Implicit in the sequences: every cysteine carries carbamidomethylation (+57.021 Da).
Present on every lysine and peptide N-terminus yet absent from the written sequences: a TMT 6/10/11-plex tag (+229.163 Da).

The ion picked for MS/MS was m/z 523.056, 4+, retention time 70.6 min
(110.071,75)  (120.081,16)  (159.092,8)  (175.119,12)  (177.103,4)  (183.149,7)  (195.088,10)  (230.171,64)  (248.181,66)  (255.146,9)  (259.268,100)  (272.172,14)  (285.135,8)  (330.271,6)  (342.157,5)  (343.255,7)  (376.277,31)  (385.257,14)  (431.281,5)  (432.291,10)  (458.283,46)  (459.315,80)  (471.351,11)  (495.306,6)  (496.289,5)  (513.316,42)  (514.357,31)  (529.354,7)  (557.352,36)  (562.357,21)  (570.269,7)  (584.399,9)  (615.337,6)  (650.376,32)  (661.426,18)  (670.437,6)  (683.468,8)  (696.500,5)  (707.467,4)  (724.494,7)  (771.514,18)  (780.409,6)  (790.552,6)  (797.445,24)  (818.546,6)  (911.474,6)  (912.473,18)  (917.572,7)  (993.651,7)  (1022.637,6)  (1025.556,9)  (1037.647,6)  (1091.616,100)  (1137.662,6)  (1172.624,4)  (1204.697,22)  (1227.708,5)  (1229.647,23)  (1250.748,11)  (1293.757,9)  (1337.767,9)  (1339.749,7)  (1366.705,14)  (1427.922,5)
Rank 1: IDVIQGNQM[Oxidation]ALVWK - 90%
PTMs: oxidation on M9 | Molecular formula: C89[13C]8H159N21[15N]2O25S | Theoretical neutral mass: 2088.1807 Da | Matched intensity: 21% | Bonds covered: 7 of 13 | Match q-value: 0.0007 | Source protein: Spore coat protein I (cotI, O34656) | Neutral mass: 2088.195 Da | Residues whose order the peaks leave open: Q5-L11
What each peak is:
(110.071,75)(unassigned)  (120.081,16)(unassigned)  (159.092,8)(Imm-W)  (175.119,12)(unassigned)  (177.103,4)(unassigned)  (183.149,7)(unassigned)  (195.088,10)(unassigned)  (230.171,64)(intact tag)  (248.181,66)(unassigned)  (255.146,9)(unassigned)  (259.268,100)(unassigned)  (272.172,14)(unassigned)  (285.135,8)(unassigned)  (330.271,6)(unassigned)  (342.157,5)(unassigned)  (343.255,7)(b1)  (376.277,31)(y1)  (385.257,14)(unassigned)  (431.281,5)(unassigned)  (432.291,10)(unassigned)  (458.283,46)(b2)  (459.315,80)(unassigned)  (471.351,11)(unassigned)  (495.306,6)(unassigned)  (496.289,5)(unassigned)  (513.316,42)(unassigned)  (514.357,31)(unassigned)  (529.354,7)(a3)  (557.352,36)(b3)  (562.357,21)(y2)  (570.269,7)(unassigned)  (584.399,9)(unassigned)  (615.337,6)(unassigned)  (650.376,32)(unassigned)  (661.426,18)(y3)  (670.437,6)(b4)  (683.468,8)(unassigned)  (696.500,5)(unassigned)  (707.467,4)(unassigned)  (724.494,7)(unassigned)  (771.514,18)(unassigned)  (780.409,6)(unassigned)  (790.552,6)(unassigned)  (797.445,24)(unassigned)  (818.546,6)(unassigned)  (911.474,6)(unassigned)  (912.473,18)(unassigned)  (917.572,7)(unassigned)  (993.651,7)(unassigned)  (1022.637,6)(unassigned)  (1025.556,9)(unassigned)  (1037.647,6)(unassigned)  (1091.616,100)(unassigned)  (1137.662,6)(unassigned)  (1172.624,4)(unassigned)  (1204.697,22)(unassigned)  (1227.708,5)(y9-CH4SO)  (1229.647,23)(unassigned)  (1250.748,11)(unassigned)  (1293.757,9)(unassigned)  (1337.767,9)(unassigned)  (1339.749,7)(unassigned)  (1366.705,14)(unassigned)  (1427.922,5)(unassigned)

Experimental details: organism=Bacillus subtilis PY79. Proteins were cut into peptides with trypsin. Measured on Orbitrap Fusion.